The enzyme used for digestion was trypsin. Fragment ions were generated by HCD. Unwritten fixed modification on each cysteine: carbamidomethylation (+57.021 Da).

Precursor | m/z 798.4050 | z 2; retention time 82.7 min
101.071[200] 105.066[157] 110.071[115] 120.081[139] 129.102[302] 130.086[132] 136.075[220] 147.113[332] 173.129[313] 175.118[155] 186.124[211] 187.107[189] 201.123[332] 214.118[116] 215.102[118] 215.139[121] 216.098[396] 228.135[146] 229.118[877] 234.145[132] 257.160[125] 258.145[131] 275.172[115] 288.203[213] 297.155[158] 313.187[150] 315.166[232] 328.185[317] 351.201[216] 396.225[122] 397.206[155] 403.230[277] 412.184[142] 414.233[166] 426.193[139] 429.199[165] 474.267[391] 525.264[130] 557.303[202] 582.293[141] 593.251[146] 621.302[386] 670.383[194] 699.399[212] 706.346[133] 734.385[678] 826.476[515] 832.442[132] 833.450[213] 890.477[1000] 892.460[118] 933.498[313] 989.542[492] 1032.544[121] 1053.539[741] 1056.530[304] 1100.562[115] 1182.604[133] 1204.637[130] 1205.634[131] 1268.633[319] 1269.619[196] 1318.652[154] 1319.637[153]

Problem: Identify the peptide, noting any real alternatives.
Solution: IDVSQYGVIM(ox)AGAQK [99%]

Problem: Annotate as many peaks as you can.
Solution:
- 101.071: Q immonium
- 129.102: y1-H2O
- 130.086: y1-NH3
- 136.075: Y immonium
- 147.113: y1
- 187.107: int VS
- 201.123: a2
- 215.102: int DV
- 216.098: int SQ
- 229.118: b2
- 257.160: y2-H2O
- 258.145: y2-NH3
- 275.172: y2
- 297.155: int VSQ-H2O
- 315.166: int VSQ
- 328.185: b3
- 397.206: b4-H2O
- 403.230: y4
- 474.267: y5
- 525.264: b5-H2O
- 557.303: y6-CH4SO
- 621.302: y6
- 670.383: y7-CH4SO
- 706.346: b6
- 734.385: y7
- 826.476: y9-CH4SO
- 833.450: y8
- 890.477: y9
- 989.542: y10-CH4SO
- 1053.539: y10
- 1204.637: y12-CH4SO
- 1205.634: y12-CH4SO isotope
- 1268.633: y12

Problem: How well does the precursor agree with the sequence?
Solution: Error -4.4 ppm vs. calculated m/z 798.4085.